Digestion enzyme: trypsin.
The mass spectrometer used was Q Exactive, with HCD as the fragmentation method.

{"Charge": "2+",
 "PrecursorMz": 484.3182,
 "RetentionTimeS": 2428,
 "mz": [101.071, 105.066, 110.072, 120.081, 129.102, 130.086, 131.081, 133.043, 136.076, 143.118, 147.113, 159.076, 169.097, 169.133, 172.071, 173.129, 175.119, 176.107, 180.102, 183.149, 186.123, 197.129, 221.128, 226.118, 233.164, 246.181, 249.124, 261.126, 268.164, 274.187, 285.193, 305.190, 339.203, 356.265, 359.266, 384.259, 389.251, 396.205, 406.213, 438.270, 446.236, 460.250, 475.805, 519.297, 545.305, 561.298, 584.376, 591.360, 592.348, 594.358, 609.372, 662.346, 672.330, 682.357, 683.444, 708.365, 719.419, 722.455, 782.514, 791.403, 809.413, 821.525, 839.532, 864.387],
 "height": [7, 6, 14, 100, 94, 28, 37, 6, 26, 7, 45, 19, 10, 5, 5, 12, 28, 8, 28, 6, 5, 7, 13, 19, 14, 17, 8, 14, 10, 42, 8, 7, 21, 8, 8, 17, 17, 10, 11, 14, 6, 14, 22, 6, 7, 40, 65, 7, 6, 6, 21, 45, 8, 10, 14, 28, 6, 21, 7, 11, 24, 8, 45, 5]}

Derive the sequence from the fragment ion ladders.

Precursor m/z 484.3182, charge 2+, neutral mass 966.622 Da.

y ions, from the C-terminus, starting at water plus a proton (19.018):
y1 147.113: +128.095 = K
y2 246.181: +99.068 = V
y3 359.266: +113.085 = L/I
y5 584.376: +225.110 = a gap that may be P + Q (this step gives no order)
y6 683.444: +99.068 = V
y7 782.514: +99.070 = V
y8 839.532: +57.018 = G
End of the y ladder to MH+: 128.10 = K

Beginning at a proton (1.007), read the b ions from the N-terminus:
b2 186.123: +185.116 = a gap that may be G + K (this step gives no order)
b3 285.193: +99.070 = V
b4 384.259: +99.066 = V
b6 609.372: +225.113 = a gap that may be P + Q (this step gives no order)
b7 722.455: +113.083 = L/I
b8 821.525: +99.070 = V
From: last b ion; to: whole peptide (MH+ - H2O); difference: 128.09 = K

Together the steps give KGVV{225.113}LVK, with each open stretch written as its mass. L stands for leucine or isoleucine, which have the same mass.

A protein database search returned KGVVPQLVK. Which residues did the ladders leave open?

Gap 225.113 -> PQ (225.111)
Peptide mass: 966.623 Da (calculated).

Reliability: confident
Ion assignments: immonium Q 101.071, y1-H2O 129.102, y1-NH3 130.086, y1 147.113, b2-NH3 169.097, b2 186.123, y2 246.181, b3-NH3 268.164, b3 285.193, b6++ 305.190, int. PQL 339.203, a4 356.265, y3 359.266, b4 384.259, int. VPQL 438.270, prec-NH3++ 475.805, y5 584.376, b6-H2O 591.360, b6-NH3 592.348, b6 609.372, y6 683.444, b7 722.455, y7 782.514, b8 821.525, y8 839.532